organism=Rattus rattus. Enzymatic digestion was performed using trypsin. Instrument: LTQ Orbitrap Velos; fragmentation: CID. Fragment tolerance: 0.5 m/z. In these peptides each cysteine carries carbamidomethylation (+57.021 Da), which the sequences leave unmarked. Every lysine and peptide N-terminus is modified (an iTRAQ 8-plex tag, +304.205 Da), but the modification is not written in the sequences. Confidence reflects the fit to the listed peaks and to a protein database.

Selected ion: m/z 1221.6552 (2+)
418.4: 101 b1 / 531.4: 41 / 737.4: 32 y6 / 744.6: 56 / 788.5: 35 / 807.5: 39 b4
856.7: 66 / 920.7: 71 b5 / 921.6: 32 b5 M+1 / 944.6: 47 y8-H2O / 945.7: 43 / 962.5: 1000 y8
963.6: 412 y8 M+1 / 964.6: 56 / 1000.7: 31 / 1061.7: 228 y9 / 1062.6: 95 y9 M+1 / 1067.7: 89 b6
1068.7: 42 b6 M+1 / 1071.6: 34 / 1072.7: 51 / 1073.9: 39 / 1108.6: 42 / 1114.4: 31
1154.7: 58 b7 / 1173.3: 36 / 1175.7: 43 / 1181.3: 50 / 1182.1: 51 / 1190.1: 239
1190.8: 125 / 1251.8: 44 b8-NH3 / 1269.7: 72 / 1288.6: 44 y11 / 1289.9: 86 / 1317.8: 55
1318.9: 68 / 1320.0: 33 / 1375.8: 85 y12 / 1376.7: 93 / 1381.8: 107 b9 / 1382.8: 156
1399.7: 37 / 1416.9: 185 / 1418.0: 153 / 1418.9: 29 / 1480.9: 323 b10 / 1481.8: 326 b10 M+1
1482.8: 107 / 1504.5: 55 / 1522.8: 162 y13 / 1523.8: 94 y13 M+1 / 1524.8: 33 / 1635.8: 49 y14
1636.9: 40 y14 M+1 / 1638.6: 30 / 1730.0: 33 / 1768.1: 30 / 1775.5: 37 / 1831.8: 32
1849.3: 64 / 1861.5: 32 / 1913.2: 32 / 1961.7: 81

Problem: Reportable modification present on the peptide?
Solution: Affirmative: oxidation on M3.

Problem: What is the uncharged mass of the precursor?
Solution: That works out to 2441.296 Da: (m/z − 1.00728) × 2.

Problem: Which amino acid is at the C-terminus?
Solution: Arginine [R].

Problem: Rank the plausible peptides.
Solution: IIM[+15.9949]ELFSNIVPQTAENFR [0.99]

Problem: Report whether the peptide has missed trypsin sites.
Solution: None present.

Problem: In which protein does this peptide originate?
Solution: E3 SUMO-protein ligase RanBP2 (Ranbp2, A0A8I5YC36, Rattus norvegicus), residues 2970 to 2987 (other genes whose proteins hold it: 1).